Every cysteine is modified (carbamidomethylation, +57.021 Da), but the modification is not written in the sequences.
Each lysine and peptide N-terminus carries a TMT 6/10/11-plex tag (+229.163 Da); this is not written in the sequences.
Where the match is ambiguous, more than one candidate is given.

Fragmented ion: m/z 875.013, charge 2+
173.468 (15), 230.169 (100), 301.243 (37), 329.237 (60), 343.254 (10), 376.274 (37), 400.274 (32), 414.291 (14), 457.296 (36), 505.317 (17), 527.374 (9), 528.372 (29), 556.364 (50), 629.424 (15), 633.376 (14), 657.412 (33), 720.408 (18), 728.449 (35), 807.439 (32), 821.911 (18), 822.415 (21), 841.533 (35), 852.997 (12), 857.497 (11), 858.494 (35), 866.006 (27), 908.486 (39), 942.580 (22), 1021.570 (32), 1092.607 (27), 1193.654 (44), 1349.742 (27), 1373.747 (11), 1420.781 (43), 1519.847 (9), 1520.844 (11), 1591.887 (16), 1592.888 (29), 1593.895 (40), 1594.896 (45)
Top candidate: VAGVTALTSSQEK
Estimated probability: 99%
Not ruled out: none in contention
PTMs: only the fixed ones | Formula: C70[13C]8H135N17[15N]2O25 | Monoisotopic mass: 1748.0086 Da | Matched intensity: 73% | Cleavages seen: 12 of 12 | Taxon: Chaetomium thermophilum
What each peak is: tag ion 230.169 | a_1 301.243 | b_1 329.237 | y_1 376.274 | b_2 400.274 | b_3 457.296 | y_2 505.317 | a_4 528.372 | b_4 556.364 | y_3 633.376 | b_5 657.412 | y_4 720.408 | b_6 728.449 | y_5 807.439 | b_7 841.533 | precursor-H2O(2+) 866.006 | y_6 908.486 | b_8 942.580 | y_7 1021.570 | y_8 1092.607 | y_9 1193.654 | y_11 1349.742 | b_12 1373.747 | y_12 1420.781

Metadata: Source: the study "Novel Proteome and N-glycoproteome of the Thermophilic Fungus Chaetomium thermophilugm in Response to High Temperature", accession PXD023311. The sample was obtained from Thermochaetoides thermophila. The sample: strain: CGMCC 3.17990; material: mycelium; medium: CCM medium; time: 3 days growth; temperature: 30, 50 and 55 °C mixed in one TMT set; fraction: 10. Digested with trypsin. Peptides were fragmented with HCD and the spectra were recorded on Q Exactive Plus.